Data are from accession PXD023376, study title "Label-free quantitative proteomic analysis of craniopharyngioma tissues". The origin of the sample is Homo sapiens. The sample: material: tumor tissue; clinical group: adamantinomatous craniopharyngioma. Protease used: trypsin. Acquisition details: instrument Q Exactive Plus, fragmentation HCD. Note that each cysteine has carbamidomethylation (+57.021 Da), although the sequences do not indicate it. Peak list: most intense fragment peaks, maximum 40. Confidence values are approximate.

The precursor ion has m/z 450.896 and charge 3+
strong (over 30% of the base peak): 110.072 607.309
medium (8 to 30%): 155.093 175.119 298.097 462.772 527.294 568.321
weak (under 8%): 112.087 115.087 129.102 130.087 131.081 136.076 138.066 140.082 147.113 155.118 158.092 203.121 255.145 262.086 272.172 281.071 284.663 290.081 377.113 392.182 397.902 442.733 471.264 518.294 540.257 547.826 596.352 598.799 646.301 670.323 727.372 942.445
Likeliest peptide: HCESLRPGAAPR (prob. 0.99)
Modified residues: only the fixed ones
Molecular formula: C55H91N21O17S
Calculated mass: 1349.6623 Da
Explained intensity: 81%
Cleavages seen: 7 of 11
Marked peaks: 110.072 -> imm H, 607.309 -> y11²⁺, 527.294 -> y10²⁺, 568.321 -> y6, 175.119 -> y1, 462.772 -> y9²⁺, 298.097 -> b2, 255.145 -> y2-NH3, 540.257 -> b10²⁺, 392.182 -> b6²⁺, 284.663 -> y6²⁺, 112.087 -> imm R-NH3, 598.799 -> y11-NH3²⁺, 158.092 -> y1-NH3, 471.264 -> y5, 262.086 -> int(CE-CO), 272.172 -> y2, 290.081 -> int(CE), 377.113 -> int(CES)